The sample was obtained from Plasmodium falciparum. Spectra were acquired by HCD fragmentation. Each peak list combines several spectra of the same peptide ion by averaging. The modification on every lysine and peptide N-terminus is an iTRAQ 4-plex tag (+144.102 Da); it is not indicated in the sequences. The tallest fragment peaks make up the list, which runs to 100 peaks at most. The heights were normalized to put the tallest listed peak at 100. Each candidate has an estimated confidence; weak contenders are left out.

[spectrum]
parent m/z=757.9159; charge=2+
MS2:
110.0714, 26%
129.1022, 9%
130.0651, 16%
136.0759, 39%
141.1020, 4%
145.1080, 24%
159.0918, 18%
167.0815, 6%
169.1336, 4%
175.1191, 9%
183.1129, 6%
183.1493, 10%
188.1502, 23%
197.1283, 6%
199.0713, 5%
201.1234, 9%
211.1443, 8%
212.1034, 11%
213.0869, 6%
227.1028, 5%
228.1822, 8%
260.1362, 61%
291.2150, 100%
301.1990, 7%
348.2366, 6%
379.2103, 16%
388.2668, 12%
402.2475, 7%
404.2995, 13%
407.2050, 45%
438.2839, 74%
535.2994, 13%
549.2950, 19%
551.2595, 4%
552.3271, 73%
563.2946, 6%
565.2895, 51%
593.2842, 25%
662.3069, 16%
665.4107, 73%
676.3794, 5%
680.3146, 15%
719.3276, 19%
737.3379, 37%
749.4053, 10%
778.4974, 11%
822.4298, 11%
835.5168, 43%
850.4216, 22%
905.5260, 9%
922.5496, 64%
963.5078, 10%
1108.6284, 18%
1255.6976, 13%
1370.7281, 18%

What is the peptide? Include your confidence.
DFWSGILNFK (confidence 99%)

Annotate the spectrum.
145.1080: intact tag
159.0918: imm. W
260.1362: b1
291.2150: y1
379.2103: a2
407.2050: b2
438.2839: y2
535.2994: y3-NH3
552.3271: y3
565.2895: a3
593.2842: b3
662.3069: b4-H2O
665.4107: y4
680.3146: b4
719.3276: b5-H2O
737.3379: b5
749.4053: precursor-NH3²⁺
778.4974: y5
822.4298: a6
835.5168: y6
850.4216: b6
905.5260: y7-NH3
922.5496: y7
963.5078: b7
1108.6284: y8
1255.6976: y9

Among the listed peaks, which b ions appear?
b1, b2, b3, b4, b5, b6 and b7.

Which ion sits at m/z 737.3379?
Peak at m/z 737.3379, assigned b5: the first 5 residues (DFWSG), charge 1+.

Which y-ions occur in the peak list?
y1, y2, y3, y4, y5, y6, y7, y8 and y9.